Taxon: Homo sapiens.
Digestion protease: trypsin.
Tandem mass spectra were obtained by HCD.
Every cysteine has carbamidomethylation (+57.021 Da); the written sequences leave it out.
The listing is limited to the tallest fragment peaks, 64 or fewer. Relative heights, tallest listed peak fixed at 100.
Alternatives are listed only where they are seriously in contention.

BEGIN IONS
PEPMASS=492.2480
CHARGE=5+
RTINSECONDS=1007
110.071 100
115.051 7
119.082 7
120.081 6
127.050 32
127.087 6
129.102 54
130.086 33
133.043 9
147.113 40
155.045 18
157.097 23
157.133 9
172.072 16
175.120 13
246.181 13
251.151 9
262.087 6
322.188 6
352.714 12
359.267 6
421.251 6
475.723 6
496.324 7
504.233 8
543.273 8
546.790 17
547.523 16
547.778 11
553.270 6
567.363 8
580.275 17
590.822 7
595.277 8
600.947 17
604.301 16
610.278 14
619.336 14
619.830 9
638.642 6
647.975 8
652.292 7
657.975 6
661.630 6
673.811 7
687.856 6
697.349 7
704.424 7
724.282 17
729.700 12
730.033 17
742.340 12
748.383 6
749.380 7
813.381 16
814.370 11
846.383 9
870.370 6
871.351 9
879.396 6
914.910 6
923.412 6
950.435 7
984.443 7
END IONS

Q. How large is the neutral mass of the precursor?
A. (m/z − 1.00728) × 5 = 2456.204 Da.

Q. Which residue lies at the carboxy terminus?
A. K, that is, lysine.

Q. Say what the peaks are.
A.
y1 +K	147.113
y2 +V	246.181
y3 +L	359.267
y4 +H	496.324
y5 +A	567.363
y6 +H	704.424
y6^2+	352.714
y10^2+	590.822
y11^2+ +G	619.336
y12^2+ +H	687.856
y18^3+	697.349
y19^3+ +P	729.700
b2 +VG	157.097
y1-17	130.086
a2	129.102
GN internal	172.072
HL internal	251.151
AHL internal	322.188
imm(H)	110.071
y19^3+ isotope	730.033

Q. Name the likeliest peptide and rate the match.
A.
1. VGNPLDRDTDHGPQNHHAHLVK: 99%

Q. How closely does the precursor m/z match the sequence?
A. By calculation the m/z is 492.2484, which means an error of -0.9 ppm.